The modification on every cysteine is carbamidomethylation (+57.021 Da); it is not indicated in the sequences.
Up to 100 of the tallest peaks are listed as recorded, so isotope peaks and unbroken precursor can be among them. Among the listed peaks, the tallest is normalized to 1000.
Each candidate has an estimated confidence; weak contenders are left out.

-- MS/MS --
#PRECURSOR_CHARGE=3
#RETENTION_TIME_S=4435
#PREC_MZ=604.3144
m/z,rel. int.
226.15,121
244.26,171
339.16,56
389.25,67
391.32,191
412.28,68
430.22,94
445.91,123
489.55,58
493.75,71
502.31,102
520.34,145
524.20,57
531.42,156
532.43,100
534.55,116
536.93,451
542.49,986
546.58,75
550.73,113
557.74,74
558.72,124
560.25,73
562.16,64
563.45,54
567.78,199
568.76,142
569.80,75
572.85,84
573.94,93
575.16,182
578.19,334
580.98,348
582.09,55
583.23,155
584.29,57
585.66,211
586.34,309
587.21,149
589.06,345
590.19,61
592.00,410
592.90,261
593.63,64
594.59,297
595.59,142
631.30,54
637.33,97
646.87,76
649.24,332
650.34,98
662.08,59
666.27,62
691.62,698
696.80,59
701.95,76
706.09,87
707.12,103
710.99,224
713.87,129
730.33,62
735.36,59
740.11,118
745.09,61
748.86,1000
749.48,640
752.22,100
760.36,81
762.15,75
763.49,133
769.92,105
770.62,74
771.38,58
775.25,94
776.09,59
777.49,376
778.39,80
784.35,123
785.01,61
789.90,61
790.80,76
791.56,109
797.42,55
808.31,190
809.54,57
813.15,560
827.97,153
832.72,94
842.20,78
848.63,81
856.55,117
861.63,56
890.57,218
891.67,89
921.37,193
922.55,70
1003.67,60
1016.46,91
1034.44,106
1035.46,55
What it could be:
  ADKDYSQILKEEFPK (almost certain)
Explained intensity: 44%; Source protein: 26S proteasome regulatory subunit RPN5 (RPN5, Q12250)
Fragment annotation:
- 748.86: y12++
- 542.49: y13+++
- 691.62: y11++
- 813.15: y13++
- 777.49: y6
- 580.98: y14+++
- 649.24: y5
- 710.99: b12++
- 890.57: y7
- 921.37: b8
- 391.32: y3
- 808.31: b7
- 244.26: y2
- 520.34: y4
- 784.35: b13++
- 445.91: y7++
- 226.15: y2-H2O
- 1034.44: b9
- 502.31: y8++ or y4-H2O
- 650.34: y5 isotope
- 430.22: b4
- 891.67: y7 isotope
- 760.36: y6-NH3
- 778.39: y6 isotope
- 922.55: b8 isotope
- 412.28: b4-H2O
- 1003.67: y8
- 1035.46: b9 isotope
- 631.30: y5-H2O

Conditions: The sample under study is from Saccharomyces cerevisiae. Digestion enzyme: trypsin. Instrument of acquisition: LTQ Orbitrap. Fragment tolerance: 0.5 m/z.